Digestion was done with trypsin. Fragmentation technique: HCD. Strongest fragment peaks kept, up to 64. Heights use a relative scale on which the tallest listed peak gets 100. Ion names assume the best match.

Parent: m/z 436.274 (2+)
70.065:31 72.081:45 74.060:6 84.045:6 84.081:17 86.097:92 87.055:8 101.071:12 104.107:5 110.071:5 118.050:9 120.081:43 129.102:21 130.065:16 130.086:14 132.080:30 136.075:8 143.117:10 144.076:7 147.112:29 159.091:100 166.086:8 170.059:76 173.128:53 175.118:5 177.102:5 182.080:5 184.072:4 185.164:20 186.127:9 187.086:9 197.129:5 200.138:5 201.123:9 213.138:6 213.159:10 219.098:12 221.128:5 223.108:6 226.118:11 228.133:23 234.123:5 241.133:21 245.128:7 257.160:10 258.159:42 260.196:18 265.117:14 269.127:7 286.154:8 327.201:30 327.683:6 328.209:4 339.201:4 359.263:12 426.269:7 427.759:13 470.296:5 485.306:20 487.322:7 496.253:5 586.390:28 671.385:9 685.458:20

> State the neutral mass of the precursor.
870.533 Da, the result of (m/z minus 1.00728) times 2.

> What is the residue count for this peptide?
The peptide has 7 residues.

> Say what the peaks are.
147.112 y1 +K | 260.196 y2 +L | 359.263 y3 +V | 487.322 y4 +Q | 586.390 y5 +V | 685.458 y6 +V | 286.154 b2 +WV | 129.102 y1-18 | 130.086 y1-17 | 470.296 y4-17 | 496.253 b4-17 | 258.159 a2 | 427.759 parent-17^2 | 327.201 VVQ internal | 426.269 VVQV internal | 72.081 immonium V | 84.045 immonium Q-17 | 84.081 immonium K-17 | 86.097 immonium L/I | 101.071 immonium Q | 159.091 immonium W

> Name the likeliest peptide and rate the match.
1. WVVQVLK (0.99)

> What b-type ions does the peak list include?
b2.

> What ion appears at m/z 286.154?
That's b2 at m/z 286.154, in other words the first 2 residues (WV), charge 1+.

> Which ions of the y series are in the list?
y1, y2, y3, y4, y5 and y6.

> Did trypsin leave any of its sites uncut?
The peptide contains none.